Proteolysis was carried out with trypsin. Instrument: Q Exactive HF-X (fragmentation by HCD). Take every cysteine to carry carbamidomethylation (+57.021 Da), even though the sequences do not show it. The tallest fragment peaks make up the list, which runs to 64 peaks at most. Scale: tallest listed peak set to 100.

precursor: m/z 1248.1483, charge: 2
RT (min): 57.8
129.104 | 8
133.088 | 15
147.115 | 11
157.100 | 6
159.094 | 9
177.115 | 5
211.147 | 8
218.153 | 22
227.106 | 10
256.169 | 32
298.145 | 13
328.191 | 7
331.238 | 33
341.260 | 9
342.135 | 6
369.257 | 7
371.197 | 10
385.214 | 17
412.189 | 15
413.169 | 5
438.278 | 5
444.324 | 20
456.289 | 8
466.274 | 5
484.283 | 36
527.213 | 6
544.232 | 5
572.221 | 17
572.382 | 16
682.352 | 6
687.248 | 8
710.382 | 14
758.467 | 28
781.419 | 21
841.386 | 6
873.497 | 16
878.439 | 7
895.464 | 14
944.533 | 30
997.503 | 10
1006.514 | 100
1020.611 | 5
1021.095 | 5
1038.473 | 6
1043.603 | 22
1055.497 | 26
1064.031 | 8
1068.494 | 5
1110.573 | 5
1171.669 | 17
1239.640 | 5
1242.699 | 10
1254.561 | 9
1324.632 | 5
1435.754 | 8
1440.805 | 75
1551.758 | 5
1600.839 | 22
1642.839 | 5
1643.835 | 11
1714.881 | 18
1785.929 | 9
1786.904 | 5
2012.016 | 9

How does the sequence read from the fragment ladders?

The neutral mass is 2494.282 Da for the 2+ precursor at m/z 1248.1483.

y ladder from the C-terminus, baseline water + proton = 19.018:
y1 147.115: +128.097 = K
y2 218.153: +71.038 = A
y3 331.238: +113.085 = L/I
y4 444.324: +113.086 = L/I
y5 572.382: +128.058 = Q
y6 758.467: +186.085 = W
y7 873.497: +115.030 = D
y8 944.533: +71.036 = A
y9 1043.603: +99.070 = V
y10 1171.669: +128.066 = Q
y11 1242.699: +71.030 = A
y13 1440.805: +198.106 = a gap that could be P + T
y14 1600.839: +160.034 = C(+57.02)
y15 1714.881: +114.042 = N
y16 1785.929: +71.048 = A
y18 2012.016: +226.087 = a gap that could be E + P
From the last y ion to the intact peptide (MH+): 483.27 = an unread stretch

b-ion series, N-terminus onward, starting at 1.007 (a proton):
b? 157.100: +156.093 = a gap that could be R, or G + V
b? 256.169: +99.069 = V
b? 369.257: +113.088 = L/I
b? 484.283: +115.026 = D
b? 710.382: +226.099 = a gap that could be E + P
b? 781.419: +71.037 = A
b? 895.464: +114.045 = N
b? 1055.497: +160.033 = C(+57.02)
b? 1324.632: +269.135 = an unread stretch
b? 1551.758: +227.126 = a gap that could be A + R, or L/I + N, or Q + V

That gives [156.093]VLD[226.099]ANC[198.106]AQVADWQLLAK; these steps do not settle the rest. Any L could be I.

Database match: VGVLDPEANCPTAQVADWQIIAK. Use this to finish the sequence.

- VG: calculated 156.090, observed 156.093
- PE: calculated 226.095, observed 226.099
- PT: calculated 198.100, observed 198.106
Whole peptide: calculated 2494.253 Da, measured 2494.282.

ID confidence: 99%
Annotation: y1 at 147.115, y2 at 218.153, y3 at 331.238, y4 at 444.324, y5 at 572.382, y6 at 758.467, y7 at 873.497, y8 at 944.533, y9 at 1043.603, y10 at 1171.669, y11 at 1242.699, y13 at 1440.805, y14 at 1600.839, y15 at 1714.881, y16 at 1785.929, y18 at 2012.016, y18(2+) at 1006.514, y19(2+) at 1064.031, b2 at 157.100, b3 at 256.169, b4 at 369.257, b5 at 484.283, b7 at 710.382, b8 at 781.419, b9 at 895.464, b10 at 1055.497, b13 at 1324.632, b15 at 1551.758, y18-H2O(2+) at 997.503, b5-H2O at 466.274, b9-NH3 at 878.439, b10-NH3 at 1038.473, a2 at 129.104, a4 at 341.260, a5 at 456.289, precursor-NH3(2+) at 1239.640, internal PE at 227.106, internal PEA at 298.145, internal VLD at 328.191, internal DPE at 342.135, internal GVLD at 385.214, internal PEAN at 412.189, internal PEANC at 572.221, immonium W at 159.094